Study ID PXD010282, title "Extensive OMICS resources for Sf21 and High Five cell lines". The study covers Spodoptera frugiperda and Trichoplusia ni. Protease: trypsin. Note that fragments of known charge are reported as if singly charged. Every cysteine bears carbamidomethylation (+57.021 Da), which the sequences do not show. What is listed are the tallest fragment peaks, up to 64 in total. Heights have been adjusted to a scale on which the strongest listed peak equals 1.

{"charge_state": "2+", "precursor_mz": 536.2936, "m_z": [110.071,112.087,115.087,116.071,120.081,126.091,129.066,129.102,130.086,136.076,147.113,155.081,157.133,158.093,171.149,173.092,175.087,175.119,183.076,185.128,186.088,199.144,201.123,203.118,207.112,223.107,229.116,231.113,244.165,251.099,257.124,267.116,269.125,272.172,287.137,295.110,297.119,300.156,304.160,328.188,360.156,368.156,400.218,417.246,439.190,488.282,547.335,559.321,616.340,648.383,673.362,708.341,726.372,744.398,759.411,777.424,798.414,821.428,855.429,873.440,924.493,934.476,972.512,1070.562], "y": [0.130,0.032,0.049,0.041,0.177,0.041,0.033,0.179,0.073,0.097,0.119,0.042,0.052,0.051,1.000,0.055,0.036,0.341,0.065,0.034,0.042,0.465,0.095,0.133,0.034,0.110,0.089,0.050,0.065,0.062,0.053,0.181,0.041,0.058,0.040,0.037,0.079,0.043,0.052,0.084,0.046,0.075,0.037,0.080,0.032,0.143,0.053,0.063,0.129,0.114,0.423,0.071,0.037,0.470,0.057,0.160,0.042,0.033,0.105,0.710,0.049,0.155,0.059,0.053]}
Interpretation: VVEAGGAALER [high]
Mods: none | Theoretical neutral mass: 1070.5720 Da | Mass error: +0.6 ppm | Intensity explained: 62% | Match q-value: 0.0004 | Observed mass: 1070.573 Da | Order not shown by the fragments: none
Explained peaks: imm. R-NH3 112.09; AG internal 129.07; AL-CO internal 157.13; y1-NH3 158.09; a2 171.15; y1 175.12; AL internal 185.13; AGG internal 186.09; b2 199.14; VE-CO internal 201.12; VE internal 229.12; AGGA internal 257.12; y2-NH3 287.14; VEA internal 300.16; y2 304.16; b3 328.19; y3-NH3 400.22; y3 417.25; y4 488.28; y5 559.32; y6 616.34; y7 673.36; y8 744.40; y9-H2O 855.43; y9 873.44; y10 972.51